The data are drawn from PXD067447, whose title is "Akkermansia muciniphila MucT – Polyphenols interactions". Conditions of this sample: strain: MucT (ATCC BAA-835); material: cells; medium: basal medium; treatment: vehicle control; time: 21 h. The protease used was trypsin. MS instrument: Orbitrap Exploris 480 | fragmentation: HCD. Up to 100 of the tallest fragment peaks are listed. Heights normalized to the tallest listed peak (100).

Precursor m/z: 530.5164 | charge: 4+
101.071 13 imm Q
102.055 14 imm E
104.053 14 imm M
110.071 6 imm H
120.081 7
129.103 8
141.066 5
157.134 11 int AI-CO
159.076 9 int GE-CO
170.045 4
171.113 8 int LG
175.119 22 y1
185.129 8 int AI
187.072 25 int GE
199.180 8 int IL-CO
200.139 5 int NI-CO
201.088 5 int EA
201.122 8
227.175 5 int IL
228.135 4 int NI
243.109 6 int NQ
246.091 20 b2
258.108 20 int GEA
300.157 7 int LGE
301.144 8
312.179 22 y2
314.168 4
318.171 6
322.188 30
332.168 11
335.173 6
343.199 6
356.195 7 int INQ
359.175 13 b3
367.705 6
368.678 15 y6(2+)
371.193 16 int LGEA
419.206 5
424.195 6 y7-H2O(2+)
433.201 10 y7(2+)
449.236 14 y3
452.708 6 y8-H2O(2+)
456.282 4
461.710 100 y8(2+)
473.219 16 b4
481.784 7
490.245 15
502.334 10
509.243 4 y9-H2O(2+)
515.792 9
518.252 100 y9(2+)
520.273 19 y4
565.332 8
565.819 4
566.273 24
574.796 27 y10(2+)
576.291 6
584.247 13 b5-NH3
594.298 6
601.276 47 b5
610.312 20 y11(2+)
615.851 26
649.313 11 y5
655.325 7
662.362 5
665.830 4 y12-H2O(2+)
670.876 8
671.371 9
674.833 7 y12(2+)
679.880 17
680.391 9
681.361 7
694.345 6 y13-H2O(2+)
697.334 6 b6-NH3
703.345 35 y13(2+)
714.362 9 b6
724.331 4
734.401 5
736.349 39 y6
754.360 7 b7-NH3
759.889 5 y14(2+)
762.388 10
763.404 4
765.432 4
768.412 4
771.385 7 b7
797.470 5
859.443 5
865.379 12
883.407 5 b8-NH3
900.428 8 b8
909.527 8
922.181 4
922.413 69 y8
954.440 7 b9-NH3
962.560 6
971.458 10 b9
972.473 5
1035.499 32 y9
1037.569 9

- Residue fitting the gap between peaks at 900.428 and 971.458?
  The spacing comes out at 71.030. That corresponds to alanine (A), residue mass 71.037.

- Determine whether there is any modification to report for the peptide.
  None.

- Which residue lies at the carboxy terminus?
  The residue is arginine (R).

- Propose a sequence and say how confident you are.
  1) MNINQLGEAILGESEAHHR (prob. 99%)

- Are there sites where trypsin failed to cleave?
  It has none.

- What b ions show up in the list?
  b2, b3, b4, b5, b6, b7, b8 and b9.

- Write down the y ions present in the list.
  y1, y2, y3, y4, y5, y6, y7, y8, y9, y10, y11, y12, y13 and y14.